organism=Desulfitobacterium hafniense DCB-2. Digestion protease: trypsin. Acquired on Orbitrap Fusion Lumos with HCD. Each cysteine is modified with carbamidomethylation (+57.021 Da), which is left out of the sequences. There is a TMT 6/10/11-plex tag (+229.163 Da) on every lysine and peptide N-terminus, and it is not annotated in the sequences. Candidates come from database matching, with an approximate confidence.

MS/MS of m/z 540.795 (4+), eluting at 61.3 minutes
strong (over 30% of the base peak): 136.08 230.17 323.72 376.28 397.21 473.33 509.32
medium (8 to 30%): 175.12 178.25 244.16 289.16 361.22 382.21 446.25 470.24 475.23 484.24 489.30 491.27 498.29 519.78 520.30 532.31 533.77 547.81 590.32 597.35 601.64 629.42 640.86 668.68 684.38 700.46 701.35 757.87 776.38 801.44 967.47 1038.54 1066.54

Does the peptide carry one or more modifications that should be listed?
No reportable modification.

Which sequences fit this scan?
REYDSSVIYGDNRK
Confidence: 99%
Also possible: -

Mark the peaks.
136.08 imm Y, 230.17 intact tag, 323.72 y3^2, 376.28 y1, 397.21 b4^2, 475.23 b6-H2O^2, 484.24 b6^2, 491.27 y6^2, 498.29 b2-NH3, 533.77 b7^2, 547.81 y7^2, 590.32 b8^2, 597.35 y8^2, 640.86 y9^2, 684.38 y10^2, 757.87 b11^2, 776.38 b4-NH3, 801.44 y5-NH3, 967.47 b6, 1038.54 a7, 1066.54 b7